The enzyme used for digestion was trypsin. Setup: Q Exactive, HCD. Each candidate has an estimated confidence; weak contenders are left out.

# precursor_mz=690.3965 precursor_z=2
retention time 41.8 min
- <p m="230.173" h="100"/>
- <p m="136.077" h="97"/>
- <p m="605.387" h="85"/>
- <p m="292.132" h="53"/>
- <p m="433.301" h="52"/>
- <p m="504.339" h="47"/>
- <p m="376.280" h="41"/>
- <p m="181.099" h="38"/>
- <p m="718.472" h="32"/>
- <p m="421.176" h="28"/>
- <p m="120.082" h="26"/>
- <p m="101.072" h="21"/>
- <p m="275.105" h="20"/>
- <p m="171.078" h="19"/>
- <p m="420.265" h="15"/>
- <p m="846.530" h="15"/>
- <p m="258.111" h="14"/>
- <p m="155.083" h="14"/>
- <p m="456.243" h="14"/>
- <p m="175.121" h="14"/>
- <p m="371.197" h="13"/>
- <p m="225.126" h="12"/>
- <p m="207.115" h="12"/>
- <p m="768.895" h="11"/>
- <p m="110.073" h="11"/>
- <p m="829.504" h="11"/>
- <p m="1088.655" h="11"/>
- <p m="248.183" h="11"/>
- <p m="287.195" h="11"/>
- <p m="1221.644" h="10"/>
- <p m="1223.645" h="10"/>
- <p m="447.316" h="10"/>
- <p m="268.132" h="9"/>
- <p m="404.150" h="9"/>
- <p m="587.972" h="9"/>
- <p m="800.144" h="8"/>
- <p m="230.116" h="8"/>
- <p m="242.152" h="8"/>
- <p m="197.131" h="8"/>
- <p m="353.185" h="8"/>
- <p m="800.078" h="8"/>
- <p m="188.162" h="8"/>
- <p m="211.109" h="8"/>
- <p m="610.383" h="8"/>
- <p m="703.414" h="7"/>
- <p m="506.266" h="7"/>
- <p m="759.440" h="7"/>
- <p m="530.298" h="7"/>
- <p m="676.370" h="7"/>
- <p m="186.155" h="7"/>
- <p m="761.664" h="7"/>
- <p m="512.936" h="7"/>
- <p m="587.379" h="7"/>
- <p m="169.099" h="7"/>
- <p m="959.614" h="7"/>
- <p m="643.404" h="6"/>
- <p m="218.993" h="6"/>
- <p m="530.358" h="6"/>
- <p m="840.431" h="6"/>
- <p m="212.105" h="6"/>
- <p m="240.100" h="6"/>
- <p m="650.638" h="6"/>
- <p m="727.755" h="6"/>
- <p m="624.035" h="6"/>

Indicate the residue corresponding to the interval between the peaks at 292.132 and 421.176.
Here the gap is 129.044, a match for glutamate (E) with its residue mass of 129.043.

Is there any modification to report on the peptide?
Yes, the peptide is modified: a TMT 6/10/11-plex tag on K10.

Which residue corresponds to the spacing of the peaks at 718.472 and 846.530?
The match is glutamine (Q): gap 128.058, residue mass 128.059.

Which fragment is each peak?
101.072: immonium Q, 136.077: immonium Y, 212.105: int. TAG-18, 230.116: int. TAG, 230.173: tag ion, 240.100: int. QE-18, 242.152: int. LQ, 258.111: int. QE, 275.105: b2-17, 292.132: b2, 353.185: int. QEL-18, 371.197: int. QEL, 376.280: y1, 404.150: b3-17, 421.176: b3, 433.301: y2, 504.339: y3, 587.379: y4-18, 605.387: y4, 718.472: y5, 829.504: y6-17, 846.530: y6, 959.614: y7, 1088.655: y8

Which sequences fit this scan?
YQELQITAGK(+229.16) (confident, 99%)

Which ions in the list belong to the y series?
y1, y2, y3, y4, y5, y6, y7 and y8.

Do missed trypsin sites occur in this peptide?
None present.